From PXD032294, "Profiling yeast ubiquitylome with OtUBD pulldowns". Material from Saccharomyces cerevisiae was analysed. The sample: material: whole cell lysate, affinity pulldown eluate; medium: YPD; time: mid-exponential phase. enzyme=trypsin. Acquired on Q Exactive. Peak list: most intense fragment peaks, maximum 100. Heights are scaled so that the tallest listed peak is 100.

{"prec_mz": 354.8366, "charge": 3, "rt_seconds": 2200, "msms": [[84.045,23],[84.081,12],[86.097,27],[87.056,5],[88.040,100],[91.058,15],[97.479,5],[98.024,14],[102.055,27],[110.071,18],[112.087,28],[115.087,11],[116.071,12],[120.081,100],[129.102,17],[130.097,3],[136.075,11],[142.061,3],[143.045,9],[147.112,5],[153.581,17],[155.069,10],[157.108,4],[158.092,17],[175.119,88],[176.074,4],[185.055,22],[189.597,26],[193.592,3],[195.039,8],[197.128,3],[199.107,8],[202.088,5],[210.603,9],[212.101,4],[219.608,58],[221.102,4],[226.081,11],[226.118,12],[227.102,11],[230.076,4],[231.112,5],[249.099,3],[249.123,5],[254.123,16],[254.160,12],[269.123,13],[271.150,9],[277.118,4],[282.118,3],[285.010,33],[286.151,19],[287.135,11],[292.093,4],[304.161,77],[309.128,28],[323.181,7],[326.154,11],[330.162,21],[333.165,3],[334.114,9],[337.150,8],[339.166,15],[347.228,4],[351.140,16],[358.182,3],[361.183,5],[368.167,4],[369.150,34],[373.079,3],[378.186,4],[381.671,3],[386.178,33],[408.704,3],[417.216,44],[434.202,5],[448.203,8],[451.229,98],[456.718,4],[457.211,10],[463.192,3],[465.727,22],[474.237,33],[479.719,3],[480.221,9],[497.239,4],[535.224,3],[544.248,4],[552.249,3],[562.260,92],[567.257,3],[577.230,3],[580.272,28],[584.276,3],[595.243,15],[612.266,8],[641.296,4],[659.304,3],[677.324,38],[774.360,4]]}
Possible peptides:
  DNRPEFER (firm, 99%)
Molecular formula: C44H67N15O16
Share of listed intensity explained: 64%
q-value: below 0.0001
Observed mass: 1061.488 Da
Order not shown by the fragments: none
Annotated peaks: [(175.119, "y(1) +R"), (304.161, "y(2) +E"), (451.229, "y(3) +F"), (226.118, "y(3)++"), (580.272, "y(4) +E"), (677.324, "y(5) +P"), (339.166, "y(5)++"), (417.216, "y(6)++ +R"), (474.237, "y(7)++ +N"), (230.076, "b(2) +DN"), (386.178, "b(3) +R"), (193.592, "b(3)++"), (612.266, "b(5) +PE"), (157.108, "y(1)-H2O"), (158.092, "y(1)-NH3"), (286.151, "y(2)-H2O"), (287.135, "y(2)-NH3"), (434.202, "y(3)-NH3"), (562.260, "y(4)-H2O"), (330.162, "y(5)-H2O++"), (408.704, "y(6)-NH3++"), (465.727, "y(7)-NH3++"), (368.167, "b(3)-H2O"), (369.150, "b(3)-NH3"), (595.243, "b(5)-NH3"), (88.040, "a(1)"), (358.182, "a(3)"), (584.276, "a(5)"), (199.107, "PE-CO internal"), (227.102, "PE internal"), (249.123, "EF-CO internal"), (254.160, "RP internal"), (271.150, "NR internal"), (277.118, "EF internal"), (84.045, "E-H2O immonium"), (87.056, "N immonium"), (102.055, "E immonium"), (112.087, "R-NH3 immonium"), (120.081, "F immonium")]